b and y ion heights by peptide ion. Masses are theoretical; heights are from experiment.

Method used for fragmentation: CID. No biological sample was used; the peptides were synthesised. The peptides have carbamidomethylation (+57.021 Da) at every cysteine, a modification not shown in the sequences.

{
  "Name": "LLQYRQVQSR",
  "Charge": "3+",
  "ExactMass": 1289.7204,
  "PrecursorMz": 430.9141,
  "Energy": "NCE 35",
  "mz_values": [532.783, 468.754, 227.175, 589.325, 355.234, 387.222, 390.210, 451.266],
  "intensity_values": [100, 21, 10, 7, 6, 3, 3, 2],
  "ann": ["y8²⁺", "y7²⁺", "b2", "y9²⁺", "b3", "y6²⁺", "y3", "b7²⁺"]
}

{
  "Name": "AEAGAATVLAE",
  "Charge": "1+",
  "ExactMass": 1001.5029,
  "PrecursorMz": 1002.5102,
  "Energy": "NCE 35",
  "mz_values": [855.457, 784.420, 671.336, 802.430, 471.220, 572.267, 532.298, 731.393, 400.183],
  "intensity_values": [100, 82, 51, 9, 7, 7, 4, 4, 1],
  "ann": ["b10", "b9", "b8", "y9", "b6", "b7", "y5", "y8", "b5"]
}

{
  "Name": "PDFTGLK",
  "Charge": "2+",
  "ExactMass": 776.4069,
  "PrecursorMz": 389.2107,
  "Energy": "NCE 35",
  "mz_values": [565.334, 680.361, 213.087, 418.266, 147.113, 317.218, 360.155, 631.309, 518.225, 461.203, 260.197],
  "intensity_values": [100, 96, 36, 17, 14, 10, 10, 10, 7, 4, 3],
  "ann": ["y5", "y6", "b2", "y4", "y1", "y3", "b3", "b6", "b5", "b4", "y2"]
}

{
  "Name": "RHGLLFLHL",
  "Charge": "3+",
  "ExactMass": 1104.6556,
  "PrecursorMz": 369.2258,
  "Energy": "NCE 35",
  "mz_values": [351.189, 529.313, 464.273, 232.640, 289.182, 642.397, 487.788, 362.716, 321.702, 419.258, 382.245, 269.161, 265.160, 294.167, 132.102, 577.357, 147.587, 176.098, 378.244, 724.425],
  "intensity_values": [100, 36, 31, 28, 25, 21, 18, 15, 13, 11, 10, 9, 8, 8, 7, 7, 5, 3, 3, 2],
  "ann": ["b3", "y4", "b4", "b4²⁺", "b5²⁺", "y5", "b8²⁺", "b6²⁺", "y5²⁺", "b7²⁺", "y3", "y2", "y4²⁺", "b2", "y1", "b5", "b2²⁺", "b3²⁺", "y6²⁺", "b6"]
}

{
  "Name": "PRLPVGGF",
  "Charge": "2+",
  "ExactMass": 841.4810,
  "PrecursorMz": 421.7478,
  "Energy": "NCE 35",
  "mz_values": [563.366, 166.086, 677.409, 620.388, 280.129, 223.108, 589.334, 339.208, 254.161, 367.245, 476.250, 373.221, 379.198, 282.187, 464.298, 310.698, 745.436],
  "intensity_values": [100, 87, 82, 55, 36, 32, 31, 29, 28, 26, 25, 10, 6, 5, 5, 4, 3],
  "ann": ["b5", "y1", "b7", "b6", "y3", "y2", "y6", "b7²⁺", "b2", "b3", "y5", "y7²⁺", "y4", "b5²⁺", "b4", "b6²⁺", "y7"]
}

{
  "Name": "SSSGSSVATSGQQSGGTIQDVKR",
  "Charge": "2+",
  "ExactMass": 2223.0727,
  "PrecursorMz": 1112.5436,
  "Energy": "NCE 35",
  "mz_values": [1460.745, 1561.793, 1373.713, 1060.575, 973.543, 1632.830, 402.282, 916.521, 1188.633, 816.919, 645.368, 1025.488, 1069.028, 517.309, 981.996, 1822.805, 758.452, 1036.454, 1316.692, 859.500, 866.453, 909.969, 592.257, 953.485, 908.396, 730.876, 1579.719, 319.125, 406.157, 493.189, 851.374, 1164.513, 594.820, 687.360, 764.342, 1251.545, 1707.778, 1818.930, 1921.873, 658.849, 663.294, 1308.566, 1365.588, 1466.635],
  "intensity_values": [100, 88, 86, 70, 57, 56, 47, 39, 35, 33, 27, 27, 24, 23, 21, 18, 16, 16, 16, 15, 15, 10, 9, 9, 7, 6, 6, 5, 5, 5, 5, 5, 4, 4, 4, 4, 4, 4, 4, 3, 3, 2, 2, 2],
  "ann": ["y14", "y15", "y13", "y10", "y9", "y16", "y3", "y8", "y11", "y16²⁺", "y5", "b22²⁺", "y22²⁺", "y4", "y20²⁺", "b20", "y6", "b12", "y12", "y7", "y17²⁺", "y18²⁺", "b7", "y19²⁺", "b11", "y14²⁺", "b18", "b4", "b5", "b6", "b10", "b13", "y11²⁺", "y13²⁺", "b9", "b14", "b19", "y18", "b21", "y12²⁺", "b8", "b15", "b16", "b17"]
}

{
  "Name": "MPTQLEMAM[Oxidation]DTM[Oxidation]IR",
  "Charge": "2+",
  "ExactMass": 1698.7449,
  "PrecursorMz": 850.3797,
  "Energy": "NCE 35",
  "mz_values": [1129.469, 1000.426, 798.348, 869.386, 536.286, 700.333, 784.859, 1242.553, 571.291, 651.313, 831.374, 1164.473, 458.207, 736.333, 902.411, 621.780, 685.809, 1049.446, 1370.611, 1471.659, 1525.641, 288.203, 330.148, 435.238, 1412.557, 1265.521],
  "intensity_values": [100, 85, 75, 75, 55, 50, 50, 50, 40, 35, 30, 30, 25, 25, 20, 15, 15, 15, 15, 15, 15, 10, 10, 10, 10, 5],
  "ann": ["y9", "y8", "y6", "y7", "y4", "b6", "y13²⁺", "y10", "b5", "y5", "b7", "b10", "b4", "y12²⁺", "b8", "y10²⁺", "y11²⁺", "b9", "y11", "y12", "b13", "y2", "b3", "y3", "b12", "b11"]
}

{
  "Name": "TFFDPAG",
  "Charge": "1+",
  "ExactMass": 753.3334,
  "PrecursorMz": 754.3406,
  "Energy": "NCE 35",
  "mz_values": [679.309, 511.219, 244.129, 506.225, 359.156, 249.123, 608.271, 396.192],
  "intensity_values": [100, 86, 79, 48, 34, 27, 18, 7],
  "ann": ["b6", "b4", "y3", "y5", "y4", "b2", "b5", "b3"]
}

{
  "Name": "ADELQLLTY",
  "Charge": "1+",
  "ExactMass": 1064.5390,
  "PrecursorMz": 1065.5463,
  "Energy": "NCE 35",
  "mz_values": [783.425, 884.472, 670.341, 557.257, 429.198, 637.356, 750.440, 509.297],
  "intensity_values": [100, 86, 33, 8, 5, 5, 2, 1],
  "ann": ["b7", "b8", "b6", "b5", "b4", "y5", "y6", "y4"]
}